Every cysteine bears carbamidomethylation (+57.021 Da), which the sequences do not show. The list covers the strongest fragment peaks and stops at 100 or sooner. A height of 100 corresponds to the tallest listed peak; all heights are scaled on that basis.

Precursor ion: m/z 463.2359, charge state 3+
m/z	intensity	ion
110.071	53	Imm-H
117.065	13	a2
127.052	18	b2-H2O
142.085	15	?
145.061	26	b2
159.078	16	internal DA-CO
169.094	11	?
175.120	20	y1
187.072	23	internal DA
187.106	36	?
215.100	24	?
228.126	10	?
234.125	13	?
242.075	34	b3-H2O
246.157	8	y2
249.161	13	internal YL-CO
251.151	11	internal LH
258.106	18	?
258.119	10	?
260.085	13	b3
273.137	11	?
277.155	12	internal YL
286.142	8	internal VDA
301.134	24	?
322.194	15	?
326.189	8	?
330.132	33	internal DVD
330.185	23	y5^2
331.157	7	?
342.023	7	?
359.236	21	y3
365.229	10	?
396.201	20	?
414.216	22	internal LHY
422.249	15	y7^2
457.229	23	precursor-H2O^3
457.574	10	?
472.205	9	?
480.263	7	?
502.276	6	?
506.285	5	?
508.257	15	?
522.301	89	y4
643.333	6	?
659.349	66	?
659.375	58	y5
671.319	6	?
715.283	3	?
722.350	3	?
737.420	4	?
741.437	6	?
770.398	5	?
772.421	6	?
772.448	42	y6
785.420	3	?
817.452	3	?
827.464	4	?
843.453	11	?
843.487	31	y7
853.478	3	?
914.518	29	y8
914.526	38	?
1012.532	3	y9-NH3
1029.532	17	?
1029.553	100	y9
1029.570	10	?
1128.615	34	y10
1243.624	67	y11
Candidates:
  GSDVDAALHYLAR: secure
Modified residues: none
Formula: C60H94N18O20
Monoisotopic mass: 1386.6892 Da
Error: -2.4 ppm
Matched intensity: 64%
Bond coverage: 11 of 12
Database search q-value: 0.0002

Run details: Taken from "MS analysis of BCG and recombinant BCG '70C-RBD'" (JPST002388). Experimental condition: organism: Mycobacterium bovis BCG; medium: Sauton medium; extract: SDS-PAGE gel band, in-gel trypsin digest. The peptides come from proteins digested with trypsin. The mass spectrometer was TripleTOF 5600.